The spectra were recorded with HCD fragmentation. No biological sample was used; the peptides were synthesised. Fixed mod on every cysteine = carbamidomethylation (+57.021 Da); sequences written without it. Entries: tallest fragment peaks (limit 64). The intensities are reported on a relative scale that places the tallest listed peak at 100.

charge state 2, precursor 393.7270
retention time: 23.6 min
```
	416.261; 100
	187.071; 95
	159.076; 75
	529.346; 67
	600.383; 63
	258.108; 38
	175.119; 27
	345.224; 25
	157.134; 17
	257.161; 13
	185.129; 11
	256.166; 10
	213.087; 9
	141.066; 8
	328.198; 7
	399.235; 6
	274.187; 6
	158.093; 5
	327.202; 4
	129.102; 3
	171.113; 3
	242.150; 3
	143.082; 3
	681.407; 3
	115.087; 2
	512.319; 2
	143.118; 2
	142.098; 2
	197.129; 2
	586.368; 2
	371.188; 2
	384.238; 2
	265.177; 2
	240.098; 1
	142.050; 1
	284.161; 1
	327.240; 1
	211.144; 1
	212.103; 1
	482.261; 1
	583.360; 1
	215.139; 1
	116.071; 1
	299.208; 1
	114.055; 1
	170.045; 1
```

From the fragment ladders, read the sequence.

The precursor has m/z 393.7270 and charge 2+, which gives a neutral mass of 785.439 Da.

y series, reading in from the C-terminus, initial value water plus a proton (19.018):
y1 175.119: +156.101 = R
y2 274.187: +99.068 = V
y3 345.224: +71.037 = A
y4 416.261: +71.037 = A
y5 529.346: +113.085 = L/I
y6 600.383: +71.037 = A
Delta mass, final y ion to intact peptide (MH+): 186.06 = possibly W, or A + D, or E + G

With a proton (1.007) as the starting point, the b ladder from the N-terminus reads:
b 187.071: +186.064 = possibly W, or A + D, or E + G
b 258.108: +71.037 = A
b 371.188: +113.080 = L/I

What the steps support is <186.064>ALAAVR; they leave the rest open. Any L could be I.

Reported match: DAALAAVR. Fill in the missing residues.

186.064 = DA (calculated 186.064)
The whole peptide comes to 785.440 Da, against 785.439 measured.

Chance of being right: 0.99
Annotation: y1 175.119 | y2 274.187 | y3 345.224 | y4 416.261 | y5 529.346 | y5(2+) 265.177 | y6 600.383 | b2 187.071 | b3 258.108 | b4 371.188 | y1-17 158.093 | y2-17 257.161 | y3-17 328.198 | y4-17 399.235 | y5-17 512.319 | y6-17 583.360 | b3-18 240.098 | a2 159.076 | int(AA-28) 115.087 | int(AA) 143.082 | int(AV-28) 143.118 | int(AL-28) 157.134 | int(AV) 171.113 | int(AL) 185.129 | int(AAV) 242.150 | int(AAL) 256.166 | int(AALA) 327.202